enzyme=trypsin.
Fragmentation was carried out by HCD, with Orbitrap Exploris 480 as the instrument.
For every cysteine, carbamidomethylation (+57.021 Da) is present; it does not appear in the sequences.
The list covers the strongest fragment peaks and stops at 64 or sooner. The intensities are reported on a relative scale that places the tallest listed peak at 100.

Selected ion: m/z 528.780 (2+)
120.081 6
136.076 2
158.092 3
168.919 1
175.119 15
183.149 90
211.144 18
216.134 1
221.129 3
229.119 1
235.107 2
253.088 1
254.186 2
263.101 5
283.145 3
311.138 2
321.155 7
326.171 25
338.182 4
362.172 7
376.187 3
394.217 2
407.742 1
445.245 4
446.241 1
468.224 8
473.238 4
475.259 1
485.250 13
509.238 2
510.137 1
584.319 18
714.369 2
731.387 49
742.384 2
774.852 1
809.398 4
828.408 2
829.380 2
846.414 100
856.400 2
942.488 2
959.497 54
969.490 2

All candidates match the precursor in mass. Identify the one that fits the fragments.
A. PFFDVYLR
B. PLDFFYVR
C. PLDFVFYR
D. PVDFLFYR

Option C, PLDFVFYR.

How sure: 99%
Fragment assignments:
120.081,Imm-F
136.076,Imm-Y
158.092,y(1)-NH3
175.119,y(1)
183.149,a(2)
211.144,b(2)
229.119,LD internal
235.107,DF-CO internal
263.101,DF internal
283.145,FY-CO internal
311.138,FY internal
321.155,y(2)-NH3
326.171,b(3)
338.182,y(2)
362.172,DFV internal
376.187,LDF internal
445.245,a(4)
468.224,y(3)-NH3
473.238,b(4)
475.259,LDFV internal
485.250,y(3)
509.238,DFVF internal
584.319,y(4)
731.387,y(5)
828.408,y(6)-H2O
829.380,y(6)-NH3
846.414,y(6)
959.497,y(7)